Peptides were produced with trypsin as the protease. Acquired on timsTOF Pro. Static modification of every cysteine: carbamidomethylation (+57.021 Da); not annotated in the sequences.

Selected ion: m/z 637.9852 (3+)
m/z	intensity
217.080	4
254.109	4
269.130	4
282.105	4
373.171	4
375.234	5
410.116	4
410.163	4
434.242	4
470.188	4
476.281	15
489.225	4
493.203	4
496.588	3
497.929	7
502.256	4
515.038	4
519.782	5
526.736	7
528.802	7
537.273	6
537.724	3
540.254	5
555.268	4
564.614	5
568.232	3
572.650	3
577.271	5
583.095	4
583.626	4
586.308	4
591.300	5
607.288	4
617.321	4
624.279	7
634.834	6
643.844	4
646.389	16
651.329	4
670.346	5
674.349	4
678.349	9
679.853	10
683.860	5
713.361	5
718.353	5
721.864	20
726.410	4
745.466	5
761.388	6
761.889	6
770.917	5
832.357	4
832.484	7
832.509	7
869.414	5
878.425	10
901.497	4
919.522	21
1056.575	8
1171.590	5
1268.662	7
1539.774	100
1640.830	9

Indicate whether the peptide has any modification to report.
No modifications to list.

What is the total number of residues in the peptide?
It has 19 residues.

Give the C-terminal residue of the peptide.
It is arginine (R).

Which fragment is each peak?
375.234: y(3) +LSR
476.281: y(4) +T
646.389: y(6) +AV
745.466: y(7) +V
832.484: y(8) +S
919.522: y(9) +S
1056.575: y(10) +H
528.802: y(10)^2
1171.590: y(11) +D
586.308: y(11)^2
1268.662: y(12) +P
634.834: y(12)^2
678.349: y(13)^2 +S
721.864: y(14)^2 +S
1539.774: y(15) +P
1640.830: y(16) +T
878.425: y(17)^2 +D
373.171: b(4)
869.414: b(18)^2
901.497: y(9)-H2O
519.782: y(10)-H2O^2
713.361: y(14)-NH3^2
761.388: y(15)-H2O^2
761.889: y(15)-NH3^2
254.109: b(3)-H2O
217.080: int DT

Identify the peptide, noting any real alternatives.
GVDTPSSPDHSSVAVTLSR
Probability: 99%

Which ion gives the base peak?
The annotation at m/z 1539.774 is y(15), which stands for the last 15 residues (PSSPDHSSVAVTLSR), charge 1+.

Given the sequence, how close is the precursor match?
Using the theoretical m/z of 637.9851, one obtains an error of +0.2 ppm.

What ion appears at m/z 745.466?
At m/z 745.466 the ion is y(7), which denotes the last 7 residues (VAVTLSR), charge 1+.

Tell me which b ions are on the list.
b4 and b18.